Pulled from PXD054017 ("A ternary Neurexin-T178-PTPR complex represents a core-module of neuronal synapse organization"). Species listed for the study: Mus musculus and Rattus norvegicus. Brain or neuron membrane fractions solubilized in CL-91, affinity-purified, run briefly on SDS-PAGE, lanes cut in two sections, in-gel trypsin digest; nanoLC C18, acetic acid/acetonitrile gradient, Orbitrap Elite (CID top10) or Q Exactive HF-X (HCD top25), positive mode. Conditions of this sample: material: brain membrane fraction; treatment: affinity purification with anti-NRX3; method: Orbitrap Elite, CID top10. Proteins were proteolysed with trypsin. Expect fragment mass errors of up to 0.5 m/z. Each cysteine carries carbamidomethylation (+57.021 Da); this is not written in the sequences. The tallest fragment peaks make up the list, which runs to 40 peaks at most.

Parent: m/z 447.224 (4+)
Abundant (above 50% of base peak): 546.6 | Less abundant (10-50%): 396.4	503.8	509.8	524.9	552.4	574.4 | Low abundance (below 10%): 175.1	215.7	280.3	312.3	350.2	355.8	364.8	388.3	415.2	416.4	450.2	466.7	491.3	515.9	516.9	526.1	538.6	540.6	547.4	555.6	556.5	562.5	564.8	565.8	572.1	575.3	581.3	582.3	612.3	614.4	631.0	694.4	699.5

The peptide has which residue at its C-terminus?
Arginine, written R.

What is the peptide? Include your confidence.
MQEHIVCLTDEVRR
ID confidence: high, 99%

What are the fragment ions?
175.1 y1, 503.8 y12-H2O^3, 509.8 y12^3, 524.9 y8^2, 552.4 y13^3, 574.4 y9^2, 614.4 b10^2, 631.0 y10^2, 699.5 y11^2

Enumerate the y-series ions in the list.
y1, y8, y9, y10, y11, y12 and y13.

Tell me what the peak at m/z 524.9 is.
The ion observed at m/z 524.9 is y8^2. It represents the last 8 residues (CLTDEVRR), charge 2+.

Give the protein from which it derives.
Centrosomal protein of 97 kDa (Cep97, Q9CZ62, Mus musculus), residues 585 to 598; number of other genes with the same peptide: 2.